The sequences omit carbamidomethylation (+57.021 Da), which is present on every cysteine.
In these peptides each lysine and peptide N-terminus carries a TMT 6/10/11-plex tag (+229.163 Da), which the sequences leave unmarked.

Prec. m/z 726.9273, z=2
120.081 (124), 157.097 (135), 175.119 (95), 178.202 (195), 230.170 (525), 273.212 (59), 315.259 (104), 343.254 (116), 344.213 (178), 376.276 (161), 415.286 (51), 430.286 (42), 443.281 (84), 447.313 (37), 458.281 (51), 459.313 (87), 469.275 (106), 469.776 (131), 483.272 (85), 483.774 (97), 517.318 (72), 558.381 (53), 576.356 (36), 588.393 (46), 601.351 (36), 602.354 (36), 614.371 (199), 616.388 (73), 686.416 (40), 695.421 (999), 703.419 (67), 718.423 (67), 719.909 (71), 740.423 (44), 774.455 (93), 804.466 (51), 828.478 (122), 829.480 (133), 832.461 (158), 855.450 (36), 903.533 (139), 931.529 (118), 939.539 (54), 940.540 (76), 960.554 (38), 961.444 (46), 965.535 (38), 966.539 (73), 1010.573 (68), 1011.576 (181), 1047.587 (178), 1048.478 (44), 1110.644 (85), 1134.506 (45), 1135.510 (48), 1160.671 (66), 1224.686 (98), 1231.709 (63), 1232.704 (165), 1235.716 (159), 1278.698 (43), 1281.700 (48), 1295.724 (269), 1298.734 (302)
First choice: NVASLGGHIISR [90%]
Modified residues: only the fixed ones | Chemical formula: C60[13C]4H110N19[15N]O18 | Share of listed intensity explained: 20% | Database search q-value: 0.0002 | Protein match: Aldehyde oxidase 3 (Aox3, G3X982) | Residues: 351-362 | Order taken from the database: L5-G7, I9-S11
Interpreted peaks:
y1	175.119
intact tag	230.170
b1	344.213
a2	415.286
b2	443.281
b8++	483.272
b8++ iso1	483.774
b4	601.351
b7	828.478
y9	939.539
b8	965.535
y10	1010.573

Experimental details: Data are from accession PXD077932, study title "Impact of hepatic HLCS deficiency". organism=Mus musculus. Sample details: run type: fraction series; material: liver; genotype: Hlcs floxed; time: 24 h fasted; tmt mix: eGFP-injected control and iCre-injected Hlcs liver knockout; fraction: 6. The proteins underwent trypsin digestion. The peptide ions were fragmented by HCD; the mass spectrometer was Orbitrap Fusion Lumos.